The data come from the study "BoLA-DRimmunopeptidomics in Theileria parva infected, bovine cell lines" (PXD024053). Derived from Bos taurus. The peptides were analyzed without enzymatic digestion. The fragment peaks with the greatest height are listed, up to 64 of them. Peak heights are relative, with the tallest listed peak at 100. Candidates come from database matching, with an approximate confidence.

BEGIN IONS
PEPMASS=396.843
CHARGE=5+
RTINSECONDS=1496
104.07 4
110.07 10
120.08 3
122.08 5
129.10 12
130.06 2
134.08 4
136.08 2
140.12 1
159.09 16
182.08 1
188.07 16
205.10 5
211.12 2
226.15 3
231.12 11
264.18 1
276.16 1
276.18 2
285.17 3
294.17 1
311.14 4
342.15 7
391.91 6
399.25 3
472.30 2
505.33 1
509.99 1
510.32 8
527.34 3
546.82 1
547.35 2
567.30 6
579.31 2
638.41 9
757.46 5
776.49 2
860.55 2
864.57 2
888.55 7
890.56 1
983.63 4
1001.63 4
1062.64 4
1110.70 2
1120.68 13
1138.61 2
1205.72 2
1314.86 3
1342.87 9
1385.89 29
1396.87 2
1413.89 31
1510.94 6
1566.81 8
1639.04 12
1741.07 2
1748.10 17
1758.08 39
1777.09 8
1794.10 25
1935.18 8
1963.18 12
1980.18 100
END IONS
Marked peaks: prec = 1980.18; b16-H2O = 1758.08; b13 = 1413.89; a13 = 1385.89; imm. W = 159.09; b15 = 1639.04; imm. H = 110.07; b6 = 638.41; b5 = 510.32; y2 = 342.15; b8 = 888.55; b14 = 1510.94; y4 = 567.30; y1 = 205.10; b7-H2O = 757.46; b3-H2O(2+) = 134.08; b3 = 285.17; b13-NH3 = 1396.87; y10 = 1205.72; b2-NH3 = 211.12; a8 = 860.55; y9(2+) = 546.82
Best match: ARGPKKHLKRVAAPKHW, 0.99
Modifications: none | Calculated mass: 1979.1806 Da | Backbone bonds with an ion: 9 of 16 | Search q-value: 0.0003 | Precursor neutral mass: 1979.179 Da | Order taken from the database: A1-G3, P4-K5, K9-A13